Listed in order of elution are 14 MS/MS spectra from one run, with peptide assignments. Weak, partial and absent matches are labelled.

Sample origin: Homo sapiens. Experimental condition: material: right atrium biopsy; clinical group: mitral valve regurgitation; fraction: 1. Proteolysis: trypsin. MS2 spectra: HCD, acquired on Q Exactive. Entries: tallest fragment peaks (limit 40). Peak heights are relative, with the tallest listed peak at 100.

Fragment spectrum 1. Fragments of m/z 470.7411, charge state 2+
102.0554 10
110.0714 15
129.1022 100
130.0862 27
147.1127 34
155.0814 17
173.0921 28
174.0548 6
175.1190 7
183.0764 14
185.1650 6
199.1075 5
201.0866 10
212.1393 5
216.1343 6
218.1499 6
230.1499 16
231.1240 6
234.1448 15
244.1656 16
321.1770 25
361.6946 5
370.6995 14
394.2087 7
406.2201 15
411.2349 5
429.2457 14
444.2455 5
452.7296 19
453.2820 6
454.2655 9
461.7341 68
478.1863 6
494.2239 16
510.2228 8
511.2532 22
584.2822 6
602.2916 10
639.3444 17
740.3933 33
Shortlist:
  EATKW(kyn)SSK [90%]
Assignments:
129.1022: y1-H2O
461.7341: p-H2O++
147.1127: y1
740.3933: y6
173.0921: a2
130.0862: y1-NH3
321.1770: y3
511.2532: y4
639.3444: y5
230.1499: int TK
494.2239: y4-NH3
234.1448: y2
406.2201: y7++
370.6995: y6++
183.0764: b2-H2O
602.2916: b5-H2O
102.0554: a1
201.0866: b2
216.1343: y2-H2O
361.6946: y6-H2O++
212.1393: int TK-H2O

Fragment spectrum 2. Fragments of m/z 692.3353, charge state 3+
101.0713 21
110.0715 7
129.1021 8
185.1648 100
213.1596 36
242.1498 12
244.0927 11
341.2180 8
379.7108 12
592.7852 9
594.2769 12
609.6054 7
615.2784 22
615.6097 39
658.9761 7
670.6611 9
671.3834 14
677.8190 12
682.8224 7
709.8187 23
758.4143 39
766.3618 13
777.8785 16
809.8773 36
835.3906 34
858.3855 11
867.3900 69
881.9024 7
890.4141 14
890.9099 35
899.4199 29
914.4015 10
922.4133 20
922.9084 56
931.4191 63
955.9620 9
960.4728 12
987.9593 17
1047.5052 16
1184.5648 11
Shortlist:
  VLQDSLSM(ox)HSSDSPSRSPK via the M+1 peak [99%]
Assignments:
185.1648: a2
867.3900: y16++
931.4191: y17++
922.9084: y17-NH3++
758.4143: y7
809.8773: y15++
213.1596: b2
835.3906: y16-CH4SO++
899.4199: y17-CH4SO++
709.8187: y13++
101.0713: immonium Q
922.4133: y17-H2O++
987.9593: y18++
777.8785: y15-CH4SO++
1047.5052: y10
671.3834: y6
766.3618: y14++
960.4728: y9
379.7108: y7++
677.8190: y13-CH4SO++
242.1498: int LQ
244.0927: int QD
1184.5648: y11
858.3855: y16-H2O++
955.9620: y18-CH4SO++
592.7852: y11++
129.1021: y1-H2O
341.2180: b3
658.9761: y18+++
110.0715: immonium H

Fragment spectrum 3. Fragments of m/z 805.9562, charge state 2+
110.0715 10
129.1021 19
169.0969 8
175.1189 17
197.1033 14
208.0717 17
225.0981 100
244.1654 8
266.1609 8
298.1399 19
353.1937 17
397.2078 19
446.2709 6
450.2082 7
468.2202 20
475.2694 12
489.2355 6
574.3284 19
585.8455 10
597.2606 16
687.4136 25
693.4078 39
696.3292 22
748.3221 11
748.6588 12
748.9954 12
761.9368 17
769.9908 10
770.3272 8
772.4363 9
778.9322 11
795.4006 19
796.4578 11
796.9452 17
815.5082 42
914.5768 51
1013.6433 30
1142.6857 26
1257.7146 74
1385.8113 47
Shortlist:
  SHKDEVVKIQSLAR via the M+1 peak [99%]
Assignments:
225.0981: b2
1257.7146: y11
914.5768: y8
1385.8113: y12
815.5082: y7
693.4078: y12++
1013.6433: y9
1142.6857: y10
687.4136: y6
696.3292: b6
468.2202: b4
795.4006: b7
574.3284: y5
175.1189: y1
353.1937: b3
761.9368: y13++
796.9452: p-NH3++
597.2606: b5
197.1033: a2
110.0715: immonium H
266.1609: int HK
450.2082: b4-H2O
446.2709: y4

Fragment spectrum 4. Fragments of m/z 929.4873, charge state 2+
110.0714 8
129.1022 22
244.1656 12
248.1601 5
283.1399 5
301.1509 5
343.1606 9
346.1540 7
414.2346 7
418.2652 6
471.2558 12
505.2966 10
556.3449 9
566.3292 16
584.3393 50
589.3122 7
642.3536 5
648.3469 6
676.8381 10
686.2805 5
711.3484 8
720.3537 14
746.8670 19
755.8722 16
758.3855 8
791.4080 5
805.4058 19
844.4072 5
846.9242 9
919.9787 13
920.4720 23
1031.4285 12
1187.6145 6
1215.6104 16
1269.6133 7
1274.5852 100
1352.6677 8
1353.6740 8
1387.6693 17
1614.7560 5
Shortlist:
  RLSQYPNENLHSAVTK via the M+1 peak [90%]
Assignments:
920.4720: p-NH3++
129.1022: y1-H2O
805.4058: b14++
746.8670: b13-H2O++
755.8722: b13++
1215.6104: b10
720.3537: b12++
919.9787: p-H2O++
676.8381: b11++
505.2966: y5
846.9242: b15-H2O++
1353.6740: b11 13C
110.0714: immonium H
1352.6677: b11
711.3484: b12-H2O++
1187.6145: a10
648.3469: b5
418.2652: y4
642.3536: y6
248.1601: y2

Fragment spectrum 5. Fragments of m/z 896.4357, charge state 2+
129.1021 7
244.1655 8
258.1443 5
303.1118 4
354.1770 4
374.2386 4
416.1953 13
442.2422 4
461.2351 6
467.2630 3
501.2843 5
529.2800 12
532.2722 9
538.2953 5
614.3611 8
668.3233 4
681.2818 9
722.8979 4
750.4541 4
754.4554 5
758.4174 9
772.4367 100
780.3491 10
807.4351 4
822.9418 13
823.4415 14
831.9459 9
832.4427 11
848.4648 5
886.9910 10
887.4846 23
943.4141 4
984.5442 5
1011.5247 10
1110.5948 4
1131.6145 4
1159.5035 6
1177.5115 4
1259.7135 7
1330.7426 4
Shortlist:
  VGEEEHVYSFPNKQK via the M+1 peak [75%]
Assignments:
1011.5247: y8
780.3491: b7
681.2818: b6
614.3611: y5
129.1021: a2
1159.5035: b10-H2O
258.1443: a3
848.4648: y7
1177.5115: b10
1110.5948: y9
943.4141: b8

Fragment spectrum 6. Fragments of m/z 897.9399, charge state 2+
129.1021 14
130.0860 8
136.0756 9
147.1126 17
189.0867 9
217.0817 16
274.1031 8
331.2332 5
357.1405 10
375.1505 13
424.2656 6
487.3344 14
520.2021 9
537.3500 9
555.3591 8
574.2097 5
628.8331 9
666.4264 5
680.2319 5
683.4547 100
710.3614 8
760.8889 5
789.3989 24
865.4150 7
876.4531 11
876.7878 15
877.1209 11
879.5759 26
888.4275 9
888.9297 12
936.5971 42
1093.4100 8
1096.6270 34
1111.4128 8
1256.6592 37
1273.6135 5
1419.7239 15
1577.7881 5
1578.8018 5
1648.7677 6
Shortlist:
  SEGTYC(cam)C(cam)GPVPVRAIK via the M+1 peak [99%]
Assignments:
683.4547: y6
936.5971: y9
1256.6592: y11
1096.6270: y10
879.5759: y8
789.3989: y14++
147.1126: y1
217.0817: b2
1419.7239: y12
129.1021: y1-H2O
487.3344: y4
375.1505: b4
888.9297: p-NH3++
357.1405: b4-H2O
888.4275: p-H2O++
136.0756: immonium Y
189.0867: a2
537.3500: int PVRAI
520.2021: b5-H2O
628.8331: y11++
130.0860: y1-NH3
1111.4128: b10
710.3614: y12++
1093.4100: b10-H2O
274.1031: b3
424.2656: int PVRA
1578.8018: y14 13C
331.2332: y3
666.4264: y6-NH3
680.2319: b6-H2O
760.8889: y13++
1577.7881: y14

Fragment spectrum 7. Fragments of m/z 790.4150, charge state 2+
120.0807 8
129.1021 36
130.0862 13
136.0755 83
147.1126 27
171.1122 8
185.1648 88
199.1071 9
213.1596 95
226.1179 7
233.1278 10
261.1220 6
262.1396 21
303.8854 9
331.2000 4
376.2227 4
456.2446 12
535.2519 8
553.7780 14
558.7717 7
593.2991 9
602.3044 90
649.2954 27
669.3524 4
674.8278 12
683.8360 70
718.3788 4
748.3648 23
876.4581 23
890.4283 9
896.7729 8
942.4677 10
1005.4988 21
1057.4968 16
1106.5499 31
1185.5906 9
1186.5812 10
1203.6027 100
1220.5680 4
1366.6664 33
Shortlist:
  IVYPTEKVNC(cam)LDK via the M+1 peak [99%]
Assignments:
1203.6027: y10
213.1596: b2
602.3044: y10++
185.1648: a2
136.0755: immonium Y
683.8360: y11++
129.1021: y1-H2O
1366.6664: y11
1106.5499: y9
649.2954: y5
147.1126: y1
876.4581: y7
748.3648: y6
1005.4988: y8
262.1396: y2
553.7780: y9++
130.0862: y1-NH3
674.8278: y11-H2O++
456.2446: int PTEK
1186.5812: b10-H2O
233.1278: int YP-CO
593.2991: y10-H2O++
199.1071: int PT
1185.5906: y10-H2O
535.2519: y4
171.1122: int PT-CO
261.1220: int YP
376.2227: b3
669.3524: int PTEKVN

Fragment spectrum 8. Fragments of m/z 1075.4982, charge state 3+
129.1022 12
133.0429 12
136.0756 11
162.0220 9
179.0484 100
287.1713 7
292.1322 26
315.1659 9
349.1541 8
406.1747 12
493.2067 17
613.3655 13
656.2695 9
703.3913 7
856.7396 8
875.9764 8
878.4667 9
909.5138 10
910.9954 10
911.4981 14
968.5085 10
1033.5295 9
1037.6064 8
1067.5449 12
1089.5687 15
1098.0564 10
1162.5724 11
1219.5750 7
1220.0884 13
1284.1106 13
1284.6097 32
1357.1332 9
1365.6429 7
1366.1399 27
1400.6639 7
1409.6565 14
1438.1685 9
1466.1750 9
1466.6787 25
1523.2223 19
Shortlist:
  KKSPATPQAKPDGVTATAADEEEDEYSGGLC(cam) via the M+2 peak [90%]
Assignments:
179.0484: y1
1284.6097: b25++ 13C
1366.1399: b26++ 13C
292.1322: y2
1466.6787: b29++ 13C
493.2067: y5
911.4981: b19++ 13C
1284.1106: b25++
613.3655: b6
129.1022: b2++
406.1747: y4
133.0429: immonium C(cam)
136.0756: immonium Y
909.5138: b9
968.5085: b20++
910.9954: b19++
315.1659: int ATAA
1466.1750: b29++
656.2695: y6
1357.1332: b26-NH3++
349.1541: y3
1037.6064: b10
1365.6429: b26++
703.3913: b14++
1219.5750: b24++

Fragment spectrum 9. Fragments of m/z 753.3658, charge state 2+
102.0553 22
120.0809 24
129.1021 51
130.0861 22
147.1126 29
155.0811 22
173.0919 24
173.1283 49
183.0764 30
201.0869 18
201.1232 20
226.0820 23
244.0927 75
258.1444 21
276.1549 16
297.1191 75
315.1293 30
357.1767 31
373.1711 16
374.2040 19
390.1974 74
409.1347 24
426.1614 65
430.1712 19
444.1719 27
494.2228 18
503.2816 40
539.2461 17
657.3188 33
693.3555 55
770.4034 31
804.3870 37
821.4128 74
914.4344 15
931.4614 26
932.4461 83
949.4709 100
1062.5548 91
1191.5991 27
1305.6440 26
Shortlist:
  EANELQQW(kyn)INEK [90%]
Assignments:
949.4709: y7
1062.5548: y8
932.4461: y7-NH3
297.1191: b3-H2O
244.0927: int NE
390.1974: y3
821.4128: y6
426.1614: b4-H2O
693.3555: y5
129.1021: y1-H2O
503.2816: y4
804.3870: y6-NH3
357.1767: int NEL
315.1293: b3
183.0764: b2-H2O
147.1126: y1
1191.5991: y9
444.1719: b4
931.4614: y7-H2O
1305.6440: y10
173.0919: a2
226.0820: int NE-H2O
102.0553: a1
130.0861: y1-NH3
258.1444: y2-H2O
201.0869: b2
539.2461: b5-H2O
276.1549: y2
373.1711: y3-NH3

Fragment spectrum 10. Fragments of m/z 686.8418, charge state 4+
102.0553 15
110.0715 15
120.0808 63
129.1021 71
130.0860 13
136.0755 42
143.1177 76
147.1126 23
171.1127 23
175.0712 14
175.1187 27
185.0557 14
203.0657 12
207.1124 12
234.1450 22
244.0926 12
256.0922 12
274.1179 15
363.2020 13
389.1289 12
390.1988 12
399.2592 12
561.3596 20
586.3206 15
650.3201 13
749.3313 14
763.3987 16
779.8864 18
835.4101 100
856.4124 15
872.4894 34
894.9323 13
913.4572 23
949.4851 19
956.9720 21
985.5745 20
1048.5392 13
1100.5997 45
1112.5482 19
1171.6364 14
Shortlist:
  AVNEQGKEVTEFGNKYWLM(ox)LNEK via the M+1 peak [90%]
Assignments:
835.4101: y13-H2O++
143.1177: a2
129.1021: y1-H2O
120.0808: immonium F
136.0755: immonium Y
147.1126: y1
171.1127: b2
949.4851: y7
1112.5482: y8
779.8864: y12++
763.3987: y6
586.3206: y5-CH4SO
856.4124: b8
102.0553: immonium E
650.3201: y5
1048.5392: y8-CH4SO
130.0860: y1-NH3
894.9323: y14++
390.1988: y3
244.0926: int NE

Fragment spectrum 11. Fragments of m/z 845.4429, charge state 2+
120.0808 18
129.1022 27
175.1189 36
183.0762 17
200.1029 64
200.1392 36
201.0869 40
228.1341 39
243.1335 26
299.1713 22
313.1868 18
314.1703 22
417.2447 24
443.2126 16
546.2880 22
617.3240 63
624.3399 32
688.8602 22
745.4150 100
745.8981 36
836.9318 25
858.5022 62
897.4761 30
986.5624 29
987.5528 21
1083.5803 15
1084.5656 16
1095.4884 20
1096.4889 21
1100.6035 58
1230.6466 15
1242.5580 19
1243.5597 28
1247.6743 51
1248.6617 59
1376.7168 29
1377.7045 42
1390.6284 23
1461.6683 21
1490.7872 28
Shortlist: no reliable match

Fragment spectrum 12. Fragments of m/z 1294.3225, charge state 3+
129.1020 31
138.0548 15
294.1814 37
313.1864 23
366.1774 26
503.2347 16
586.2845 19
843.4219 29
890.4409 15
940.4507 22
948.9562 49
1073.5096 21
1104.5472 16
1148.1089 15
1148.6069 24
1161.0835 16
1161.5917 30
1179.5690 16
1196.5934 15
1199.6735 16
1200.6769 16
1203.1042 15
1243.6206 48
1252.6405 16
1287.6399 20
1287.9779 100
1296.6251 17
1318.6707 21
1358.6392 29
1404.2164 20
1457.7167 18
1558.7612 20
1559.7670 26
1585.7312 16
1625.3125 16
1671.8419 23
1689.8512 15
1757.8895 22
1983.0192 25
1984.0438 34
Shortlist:
  EVHHKNWHEVNSSPSKPTILTVDGLTEGSLYEFK via the M+2 peak [90%]
Assignments:
1287.9779: p-NH3+++
948.9562: b16++
1243.6206: y11
294.1814: y2
129.1020: y1-H2O
1161.5917: b20++ 13C
843.4219: y7
1358.6392: y12
1559.7670: y14 13C
366.1774: b3
1983.0192: y18
1148.6069: y21++ 13C
313.1864: int PSK
1671.8419: y15
940.4507: b16-NH3++
1318.6707: b23++
1073.5096: y9
1558.7612: y14
1287.6399: p-H2O+++
586.2845: y4
1457.7167: y13
1296.6251: b10
1161.0835: b20++
1252.6405: b22-NH3++
503.2347: b4
1104.5472: b19++
1148.1089: y21++
1203.1042: b21-NH3++

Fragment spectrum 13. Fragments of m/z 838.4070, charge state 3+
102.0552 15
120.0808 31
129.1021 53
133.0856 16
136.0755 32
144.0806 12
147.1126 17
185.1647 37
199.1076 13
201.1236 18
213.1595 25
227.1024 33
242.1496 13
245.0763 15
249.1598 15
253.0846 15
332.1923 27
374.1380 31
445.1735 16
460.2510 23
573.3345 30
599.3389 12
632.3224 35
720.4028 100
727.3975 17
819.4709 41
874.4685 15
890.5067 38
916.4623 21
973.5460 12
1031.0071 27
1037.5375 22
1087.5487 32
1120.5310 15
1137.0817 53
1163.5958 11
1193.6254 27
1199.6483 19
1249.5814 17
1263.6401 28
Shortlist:
  LVESGIQFMDEPEM(ox)AVFLQNAK via the M+1 peak [98%]
Assignments:
720.4028: y6
129.1021: y1-H2O
819.4709: y7
890.5067: y8
185.1647: a2
632.3224: y11++
227.1024: int EP
120.0808: immonium F
374.1380: int PEM(ox)
573.3345: y5
1263.6401: y11
332.1923: y3
213.1595: b2
460.2510: y4
1037.5375: y9
201.1236: y2-NH3
727.3975: b7
1249.5814: b11
147.1126: y1
445.1735: int PEM(ox)A
1120.5310: b10
874.4685: b8
102.0552: immonium E
245.0763: int DE
199.1076: int EP-CO
242.1496: int IQ
973.5460: y9-CH4SO
599.3389: b6

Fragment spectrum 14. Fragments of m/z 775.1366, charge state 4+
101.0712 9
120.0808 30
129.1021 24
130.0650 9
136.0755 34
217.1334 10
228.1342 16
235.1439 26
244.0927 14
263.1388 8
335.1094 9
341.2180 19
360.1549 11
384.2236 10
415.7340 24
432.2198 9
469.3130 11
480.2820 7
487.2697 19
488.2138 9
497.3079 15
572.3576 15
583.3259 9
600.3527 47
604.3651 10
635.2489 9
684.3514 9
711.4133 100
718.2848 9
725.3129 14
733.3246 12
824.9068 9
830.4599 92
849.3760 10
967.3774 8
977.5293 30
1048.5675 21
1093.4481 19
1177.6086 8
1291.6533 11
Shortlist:
  MKNLIPFDQM(ox)TIEDLNEAFPETKLDK via the M+1 peak [85%]
Assignments:
830.4599: y7
600.3527: b5
977.5293: y8
120.0808: immonium F
415.7340: y7++
129.1021: y1-H2O
1048.5675: y9
487.2697: b4
341.2180: int NLI
228.1342: int NL
572.3576: a5
244.0927: int DQ
360.1549: int PFD
1291.6533: y11
469.3130: int KNLI
604.3651: y5
824.9068: y14++
635.2489: int PFDQM(ox)
101.0712: immonium Q
583.3259: b5-NH3
488.2138: int PFDQ
684.3514: int PETKLD
1177.6086: y10